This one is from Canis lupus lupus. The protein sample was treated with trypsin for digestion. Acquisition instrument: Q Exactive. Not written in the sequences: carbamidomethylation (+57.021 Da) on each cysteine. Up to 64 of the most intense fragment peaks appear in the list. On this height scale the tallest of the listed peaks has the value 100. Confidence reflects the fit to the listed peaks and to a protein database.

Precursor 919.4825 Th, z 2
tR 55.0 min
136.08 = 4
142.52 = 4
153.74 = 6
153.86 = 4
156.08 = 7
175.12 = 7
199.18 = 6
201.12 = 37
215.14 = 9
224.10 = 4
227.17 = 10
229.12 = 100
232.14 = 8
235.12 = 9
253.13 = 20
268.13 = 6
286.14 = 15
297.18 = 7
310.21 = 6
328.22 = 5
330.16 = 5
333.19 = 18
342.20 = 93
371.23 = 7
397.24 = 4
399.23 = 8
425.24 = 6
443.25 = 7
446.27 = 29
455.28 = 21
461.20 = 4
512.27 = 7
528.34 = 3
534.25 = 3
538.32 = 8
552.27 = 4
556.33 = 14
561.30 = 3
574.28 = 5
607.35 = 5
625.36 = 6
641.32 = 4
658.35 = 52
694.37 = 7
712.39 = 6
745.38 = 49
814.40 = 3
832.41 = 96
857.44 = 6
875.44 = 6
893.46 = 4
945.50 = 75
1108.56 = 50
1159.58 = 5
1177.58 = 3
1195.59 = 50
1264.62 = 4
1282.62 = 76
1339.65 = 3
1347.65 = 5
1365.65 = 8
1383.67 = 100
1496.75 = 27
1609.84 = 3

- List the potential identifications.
  DLLLTSSYLSSPDITGR
Reliability: 0.99

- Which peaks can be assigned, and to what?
  136.08	imm(Y)
175.12	y1
199.18	internal LL-28
201.12	a2
215.14	internal LT
227.17	internal LL
229.12	b2
232.14	y2
310.21	internal LLT-18
328.22	internal LLT
330.16	internal DIT
333.19	y3
342.20	b3
446.27	y4
455.28	b4
528.34	a5
538.32	b5-18
556.33	b5
561.30	y5
625.36	b6-18
641.32	y6-17
658.35	y6
712.39	b7-18
745.38	y7
814.40	y8-18
832.41	y8
875.44	b8-18
893.46	b8
945.50	y9
1108.56	y10
1177.58	y11-18
1195.59	y11
1264.62	y12-18
1282.62	y12
1365.65	y13-18
1383.67	y13
1496.75	y14
1609.84	y15

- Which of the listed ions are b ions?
  b2, b3, b4, b5 and b8.

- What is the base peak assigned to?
  At m/z 229.12: b2, corresponding to the first 2 residues (DL), charge 1+.